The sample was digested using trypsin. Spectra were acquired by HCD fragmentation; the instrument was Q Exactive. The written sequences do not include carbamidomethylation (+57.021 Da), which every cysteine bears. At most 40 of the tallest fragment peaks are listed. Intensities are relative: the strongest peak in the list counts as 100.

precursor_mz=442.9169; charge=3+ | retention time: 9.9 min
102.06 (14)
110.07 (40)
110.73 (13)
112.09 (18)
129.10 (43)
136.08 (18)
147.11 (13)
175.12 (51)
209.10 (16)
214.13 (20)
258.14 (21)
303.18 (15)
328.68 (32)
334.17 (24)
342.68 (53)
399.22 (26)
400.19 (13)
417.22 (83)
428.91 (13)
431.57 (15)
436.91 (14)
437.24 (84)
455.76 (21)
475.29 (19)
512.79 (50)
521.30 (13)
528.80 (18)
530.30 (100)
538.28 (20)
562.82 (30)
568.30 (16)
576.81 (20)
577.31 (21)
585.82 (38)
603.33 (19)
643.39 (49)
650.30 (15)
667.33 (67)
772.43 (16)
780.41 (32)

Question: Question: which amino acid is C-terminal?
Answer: Arginine (R)

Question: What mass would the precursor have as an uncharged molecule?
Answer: 1325.729 Da, from (m/z − 1.00728) × 3.

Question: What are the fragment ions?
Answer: 530.30 (y4) | 437.24 (precursor-NH3+++) | 417.22 (y3) | 667.33 (b5-NH3) | 342.68 (b5++) | 175.12 (y1) | 512.79 (b8++) | 643.39 (y5) | 780.41 (b6-NH3) | 399.22 (b6++) | 334.17 (b5-NH3++) | 455.76 (b7++) | 577.31 (b9++ isotope) | 538.28 (b4-NH3) | 214.13 (b3++) | 576.81 (b9++) | 528.80 (y8++) | 112.09 (R-NH3 immonium) | 772.43 (y6) | 568.30 (b9-NH3++) | 303.18 (y2) | 436.91 (precursor-H2O+++) | 102.06 (E immonium) | 400.19 (y3-NH3)

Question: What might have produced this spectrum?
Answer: NRRQELLNQR (confidence 0.99)

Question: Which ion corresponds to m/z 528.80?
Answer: Ion: y8++. m/z: 528.80. Corresponds to the last 8 residues (RQELLNQR), charge 2+.

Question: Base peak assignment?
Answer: m/z: 530.30 | Ion: y4 | Description: the last 4 residues (LNQR), charge 1+

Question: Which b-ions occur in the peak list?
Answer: b3, b5, b6, b7, b8 and b9.

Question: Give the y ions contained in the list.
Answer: y1, y2, y3, y4, y5, y6 and y8.